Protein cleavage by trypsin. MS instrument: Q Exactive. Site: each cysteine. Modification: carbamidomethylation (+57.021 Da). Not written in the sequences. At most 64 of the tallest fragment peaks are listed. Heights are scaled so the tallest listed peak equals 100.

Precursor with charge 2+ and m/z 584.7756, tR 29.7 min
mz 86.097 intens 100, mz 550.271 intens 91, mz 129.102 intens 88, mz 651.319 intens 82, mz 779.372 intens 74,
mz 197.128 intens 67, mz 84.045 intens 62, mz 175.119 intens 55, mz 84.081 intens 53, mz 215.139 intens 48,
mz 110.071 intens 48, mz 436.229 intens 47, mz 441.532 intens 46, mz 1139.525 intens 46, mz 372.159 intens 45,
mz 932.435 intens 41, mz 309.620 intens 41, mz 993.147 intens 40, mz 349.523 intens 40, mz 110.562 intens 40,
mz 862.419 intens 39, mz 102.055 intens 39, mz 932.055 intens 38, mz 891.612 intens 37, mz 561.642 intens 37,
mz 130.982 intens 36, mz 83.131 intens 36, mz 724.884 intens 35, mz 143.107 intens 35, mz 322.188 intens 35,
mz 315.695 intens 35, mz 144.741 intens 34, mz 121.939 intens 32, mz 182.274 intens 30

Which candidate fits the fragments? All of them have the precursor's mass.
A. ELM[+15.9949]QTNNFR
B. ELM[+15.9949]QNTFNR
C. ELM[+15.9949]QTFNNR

A: ELM[+15.9949]QTNNFR. Match counts for b and y ions: 6 for A, 4 for B and 4 for C.

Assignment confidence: firm, 99%
Ions assigned: 84.045 E-H2O immonium; 86.097 L/I immonium; 102.055 a1; 175.119 y1; 215.139 a2; 322.188 y2; 372.159 b3-H2O; 436.229 y3; 550.271 y4; 651.319 y5; 779.372 y6; 862.419 y7-CH4SO